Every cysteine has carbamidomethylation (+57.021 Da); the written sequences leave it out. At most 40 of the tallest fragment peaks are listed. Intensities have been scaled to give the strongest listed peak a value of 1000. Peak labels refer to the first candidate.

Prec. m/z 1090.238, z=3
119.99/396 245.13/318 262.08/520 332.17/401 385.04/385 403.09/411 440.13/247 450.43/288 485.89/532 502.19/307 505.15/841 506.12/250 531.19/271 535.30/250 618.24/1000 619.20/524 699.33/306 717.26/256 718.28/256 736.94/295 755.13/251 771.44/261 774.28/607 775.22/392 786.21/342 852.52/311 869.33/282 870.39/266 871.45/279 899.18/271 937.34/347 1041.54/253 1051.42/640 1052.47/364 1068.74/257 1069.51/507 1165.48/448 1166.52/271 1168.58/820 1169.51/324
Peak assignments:
y2+ +SR	262.08
y4+ +GW	505.15
y5+ +L	618.24
y6+ +V	717.26
y7+ +G	774.28
y8+ +Y	937.34
y9+ +N	1051.42
y10+ +N	1165.48
b5+	531.19
b7+ +PA	699.33
b9++ +SL	450.43
b10++ +A	485.89
b11+ +V	1069.51
b11++	535.30
b12+ +V	1168.58
a9+	871.45
a11+	1041.54
b16++ or b8+	786.21
immonium F	119.99
y4+ M+1	506.12
y5+ M+1	619.20
y7+ M+1	775.22
b12+ M+1	1169.51
Putative peptide: TVKDSPASLAVVPFSAVGITYNNYGVLGWSR
Certainty: firm
Elemental formula: C150H230N38O44
Calculated mass: 3267.6928 Da
Share of listed intensity explained: 67%
Backbone bonds with an ion: 14 of 30
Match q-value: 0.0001
Protein: RNA helicase (fs(1)Yb, A0A075BHV8)
Measured neutral mass: 3267.692 Da
Order taken from the database: T1-S5, P6-A7, S8-L9, P13-Y21, G28-W29, S30-R31

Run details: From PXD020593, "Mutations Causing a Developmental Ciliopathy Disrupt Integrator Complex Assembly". The study covers Drosophila melanogaster and Homo sapiens. The study identifies INTS13 germline variants in families with an oral-facial-digital ciliopathy and tests how they affect Integrator complex assembly. These runs are affinity pull-downs from nuclear extracts of S2 cells expressing tagged wild-type INTS13, the two patient-derived INTS13 variants, or INTS15, compared with control pull-downs, to identify co-purifying Integrator subunits. The sample: strain: S2. The digest was prepared with trypsin. Spectrometer: Orbitrap Fusion. Expect fragment mass errors of up to 0.5 m/z.